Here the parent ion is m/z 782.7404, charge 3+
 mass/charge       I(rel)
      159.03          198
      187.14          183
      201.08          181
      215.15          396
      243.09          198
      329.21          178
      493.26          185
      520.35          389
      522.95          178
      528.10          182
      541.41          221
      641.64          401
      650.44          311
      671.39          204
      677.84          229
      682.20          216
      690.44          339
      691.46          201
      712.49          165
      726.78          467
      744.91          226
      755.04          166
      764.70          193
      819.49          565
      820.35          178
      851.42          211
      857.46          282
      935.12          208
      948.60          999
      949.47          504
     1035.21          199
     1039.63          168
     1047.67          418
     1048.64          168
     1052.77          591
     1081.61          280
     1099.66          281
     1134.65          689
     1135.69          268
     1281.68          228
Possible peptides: {"EILDKLNSGEISVEEAVELMK": 0.99}
Modifications: none | Elemental formula: C101H172N24O37S | Precursor mass error: -1.8 ppm | Explained intensity: 69% | Bond coverage: 10 of 20 | Organism: Ruminiclostridium cellulolyticum | Precursor neutral mass: 2345.199 Da
Fragment annotation: 948.60 = y8; 1134.65 = y10; 1052.77 = y19^2; 819.49 = y7; 949.47 = y8+i; 1047.67 = y9; 641.64 = b12-18^2; 215.15 = a2; 520.35 = y4; 690.44 = y6; 650.44 = b12^2; 1099.66 = b10; 1081.61 = b10-18; 1135.69 = y10+i; 1281.68 = b12-18; 541.41 = b10-18^2; 691.46 = y6+i; 1035.21 = b19^2; 243.09 = b2; 764.70 = b14^2; 820.35 = y7+i; 1048.64 = y9+i; 712.49 = b6

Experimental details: The sample: organism: Ruminiclostridium cellulolyticum + Desulfovibrio vulgaris + Methanospirillum hungatei + Methanosaeta concilii; strain: H10 + Hildenborough + JF-1 + GP6; material: cells (quad-culture cell pellet); medium: modified VM medium with 10 g/L cellulose. The digest was prepared with trypsin. Fragmentation: HCD; instrument: LTQ Orbitrap Elite. Low-resolution MS/MS; allow 0.5 m/z on fragment masses.